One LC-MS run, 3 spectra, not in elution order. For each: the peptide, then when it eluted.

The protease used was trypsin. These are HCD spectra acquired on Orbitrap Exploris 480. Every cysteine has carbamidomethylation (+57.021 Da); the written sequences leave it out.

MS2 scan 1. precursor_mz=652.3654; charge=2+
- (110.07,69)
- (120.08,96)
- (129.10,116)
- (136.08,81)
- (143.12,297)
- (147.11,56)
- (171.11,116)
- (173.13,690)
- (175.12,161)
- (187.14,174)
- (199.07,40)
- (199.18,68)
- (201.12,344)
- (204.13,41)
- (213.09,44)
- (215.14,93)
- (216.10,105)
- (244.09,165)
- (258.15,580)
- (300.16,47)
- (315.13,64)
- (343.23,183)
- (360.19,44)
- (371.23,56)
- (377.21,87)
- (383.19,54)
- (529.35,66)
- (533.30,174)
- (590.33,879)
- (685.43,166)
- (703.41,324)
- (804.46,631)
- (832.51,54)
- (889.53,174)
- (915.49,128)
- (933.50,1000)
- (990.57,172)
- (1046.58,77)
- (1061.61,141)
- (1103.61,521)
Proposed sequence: SLGIETLGGVTTR
Reliability: 99%
Other candidates: none found
Peak labels: 175.12 (y1); 377.21 (y3); 533.30 (y5); 590.33 (y6); 703.41 (y7); 804.46 (y8); 933.50 (y9); 1046.58 (y10); 1103.61 (y11); 201.12 (b2); 258.15 (b3); 371.23 (b4); 360.19 (y3-NH3); 915.49 (y9-H2O); 173.13 (a2); 343.23 (a4); 143.12 (internal LG-CO); 171.11 (internal LG); 187.14 (internal TL-CO); 215.14 (internal TL); 300.16 (internal GIE)
tR = 59.2 min

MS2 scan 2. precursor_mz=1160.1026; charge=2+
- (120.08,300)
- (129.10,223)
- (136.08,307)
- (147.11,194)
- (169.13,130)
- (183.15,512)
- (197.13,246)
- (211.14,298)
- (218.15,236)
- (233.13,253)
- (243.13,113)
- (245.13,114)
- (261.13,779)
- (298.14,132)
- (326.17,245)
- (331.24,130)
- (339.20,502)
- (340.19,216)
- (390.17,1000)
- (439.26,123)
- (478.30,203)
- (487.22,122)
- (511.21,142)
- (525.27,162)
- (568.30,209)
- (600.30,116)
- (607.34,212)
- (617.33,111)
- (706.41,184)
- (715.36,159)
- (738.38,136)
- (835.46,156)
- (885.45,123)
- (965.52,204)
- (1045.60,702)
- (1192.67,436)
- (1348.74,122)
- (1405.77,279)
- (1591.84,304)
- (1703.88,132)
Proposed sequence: M[+15.9949]LEPIQGEGGVFPLEVEFLAK
Reliability: 99%
Other candidates: none found
Peak labels: 147.11 (y1); 218.15 (y2); 331.24 (y3); 478.30 (y4); 607.34 (y5); 706.41 (y6); 835.46 (y7); 1045.60 (y9); 1192.67 (y10); 1348.74 (y12); 1405.77 (y13); 1591.84 (y15); 965.52 (y18++); 261.13 (b2); 390.17 (b3); 487.22 (b4); 600.30 (b5); 129.10 (y1-H2O); 197.13 (b2-CH4SO); 326.17 (b3-CH4SO); 233.13 (a2); 183.15 (internal PI-CO); 211.14 (internal PI); 243.13 (internal LE); 245.13 (internal FP); 339.20 (internal PIQ); 340.19 (internal LEP); 439.26 (internal PLEV); 525.27 (internal PIQGE); 568.30 (internal PLEVE); 715.36 (internal PLEVEF); 120.08 (imm(F))
tR = 75.4 min

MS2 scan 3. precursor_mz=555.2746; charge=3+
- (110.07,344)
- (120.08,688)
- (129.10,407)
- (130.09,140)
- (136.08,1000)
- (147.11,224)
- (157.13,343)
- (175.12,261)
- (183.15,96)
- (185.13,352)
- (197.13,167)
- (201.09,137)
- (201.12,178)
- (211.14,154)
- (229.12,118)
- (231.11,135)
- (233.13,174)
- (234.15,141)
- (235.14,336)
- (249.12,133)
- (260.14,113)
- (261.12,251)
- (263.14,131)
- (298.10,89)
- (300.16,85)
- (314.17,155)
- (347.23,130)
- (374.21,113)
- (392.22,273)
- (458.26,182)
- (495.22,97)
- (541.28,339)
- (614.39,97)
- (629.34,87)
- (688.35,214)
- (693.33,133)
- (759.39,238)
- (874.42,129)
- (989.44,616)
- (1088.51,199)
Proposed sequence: LAEVYVN[+0.9840]DAFGTAHR
Reliability: 99%
Other candidates: none found
Peak labels: 175.12 (y1); 541.28 (y5); 688.35 (y6); 759.39 (y7); 874.42 (y8); 989.44 (y9); 495.22 (y9++); 1088.51 (y10); 185.13 (b2); 314.17 (b3); 157.13 (a2); 201.09 (internal AE); 201.12 (internal EV-CO); 229.12 (internal EV); 235.14 (internal VY-CO); 263.14 (internal VY); 300.16 (internal AEV); 110.07 (imm(H)); 120.08 (imm(F)); 136.08 (imm(Y))
tR = 55.4 min